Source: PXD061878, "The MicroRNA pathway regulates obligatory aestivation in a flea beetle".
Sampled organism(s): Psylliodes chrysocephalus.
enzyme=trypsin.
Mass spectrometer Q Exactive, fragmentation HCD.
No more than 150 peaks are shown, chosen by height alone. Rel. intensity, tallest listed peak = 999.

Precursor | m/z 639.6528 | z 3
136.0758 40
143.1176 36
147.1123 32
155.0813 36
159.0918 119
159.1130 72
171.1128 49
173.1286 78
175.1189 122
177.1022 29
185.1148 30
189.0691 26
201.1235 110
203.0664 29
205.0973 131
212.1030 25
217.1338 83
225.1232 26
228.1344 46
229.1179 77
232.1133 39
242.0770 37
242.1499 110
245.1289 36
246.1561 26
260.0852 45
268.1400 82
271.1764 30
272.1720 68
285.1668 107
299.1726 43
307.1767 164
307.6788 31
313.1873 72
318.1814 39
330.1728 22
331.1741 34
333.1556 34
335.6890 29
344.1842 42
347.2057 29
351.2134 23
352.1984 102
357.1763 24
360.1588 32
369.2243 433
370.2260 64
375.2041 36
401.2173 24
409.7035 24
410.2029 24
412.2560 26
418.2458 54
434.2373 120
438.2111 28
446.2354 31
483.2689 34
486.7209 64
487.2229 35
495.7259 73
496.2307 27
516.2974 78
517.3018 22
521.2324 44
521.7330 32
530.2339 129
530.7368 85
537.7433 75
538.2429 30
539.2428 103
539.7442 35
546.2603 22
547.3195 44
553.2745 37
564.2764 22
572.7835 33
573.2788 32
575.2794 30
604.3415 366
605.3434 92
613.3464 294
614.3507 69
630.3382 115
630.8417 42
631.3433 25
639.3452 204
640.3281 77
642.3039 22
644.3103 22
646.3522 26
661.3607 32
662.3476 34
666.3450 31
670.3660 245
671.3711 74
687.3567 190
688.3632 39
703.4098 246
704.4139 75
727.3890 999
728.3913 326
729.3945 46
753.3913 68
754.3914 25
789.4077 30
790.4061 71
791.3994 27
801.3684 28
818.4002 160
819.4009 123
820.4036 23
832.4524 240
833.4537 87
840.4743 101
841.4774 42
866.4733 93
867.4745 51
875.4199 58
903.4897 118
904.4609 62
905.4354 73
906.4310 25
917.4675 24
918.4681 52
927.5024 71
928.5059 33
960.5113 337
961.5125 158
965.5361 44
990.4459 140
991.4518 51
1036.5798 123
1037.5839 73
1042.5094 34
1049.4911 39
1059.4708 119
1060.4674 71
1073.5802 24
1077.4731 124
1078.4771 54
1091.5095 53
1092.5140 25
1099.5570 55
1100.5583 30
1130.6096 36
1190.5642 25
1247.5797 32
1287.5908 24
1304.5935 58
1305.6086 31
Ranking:
- QRPTFGMGDSLGGPFPPR (prob. 0.98)
Modifications: none
Formula: C85H129N25O24S
Cleavages seen: 15 of 17
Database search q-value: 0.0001
From protein: Myosin heavy chain, muscle (PSYICH_LOCUS1747, A0A9P0CBR1)
Location: 1937-1954
Species: Psylliodes chrysocephalus
Order not fixed by the main ion series: Q1-R2, P3-T4
Identified fragments: 175.1189 -> y1 +R, 272.1720 -> y2 +P, 369.2243 -> y3 +P, 185.1148 -> y3^2, 516.2974 -> y4 +F, 613.3464 -> y5 +P, 307.1767 -> y5^2, 670.3660 -> y6 +G, 335.6890 -> y6^2, 727.3890 -> y7 +G, 840.4743 -> y8 +L, 927.5024 -> y9 +S, 1099.5570 -> y11 +GD, 644.3103 -> y13^2 +GM, 285.1668 -> b2 +QR, 483.2689 -> b4 +PT, 630.3382 -> b5 +F, 687.3567 -> b6 +G, 344.1842 -> b6^2, 818.4002 -> b7 +M, 409.7035 -> b7^2, 875.4199 -> b8 +G, 438.2111 -> b8^2, 990.4459 -> b9 +D, 495.7259 -> b9^2, 1077.4731 -> b10 +S, 539.2428 -> b10^2, 1190.5642 -> b11 +L, 1247.5797 -> b12 +G, 1304.5935 -> b13 +G, 351.2134 -> y3-18, 352.1984 -> y3-17, 268.1400 -> b2-17, 801.3684 -> b7-17, 486.7209 -> b9-18^2, 1059.4708 -> b10-18, 530.2339 -> b10-18^2, 790.4061 -> a7, 143.1176 -> int. LG-28, 155.0813 -> int. GP, 171.1128 -> int. LG, 173.1286 -> int. SL-28, 177.1022 -> int. FG-28, 189.0691 -> int. GM, 201.1235 -> int. SL, 203.0664 -> int. DS, 205.0973 -> int. FG, 212.1030 -> int. GGP, 217.1338 -> int. PF-28, 228.1344 -> int. LGG, 245.1289 -> int. PF, 307.6788 -> y5^2+i, 370.2260 -> y3+i, 410.2029 -> b7^2+i, 487.2229 -> b9-18^2+i, 496.2307 -> b9^2+i, 517.3018 -> y4+i, 530.7368 -> b10-18^2+i, 539.7442 -> b10^2+i, 614.3507 -> y5+i, 631.3433 -> b5+i, 671.3711 -> y6+i, 688.3632 -> b6+i, 728.3913 -> y7+i, 729.3945 -> y7+2i, 819.4009 -> b7+i, 820.4036 -> b7+2i, 841.4774 -> y8+i, 928.5059 -> y9+i, 991.4518 -> b9+i, 1060.4674 -> b10-18+i, 1078.4771 -> b10+i, 1100.5583 -> y11+i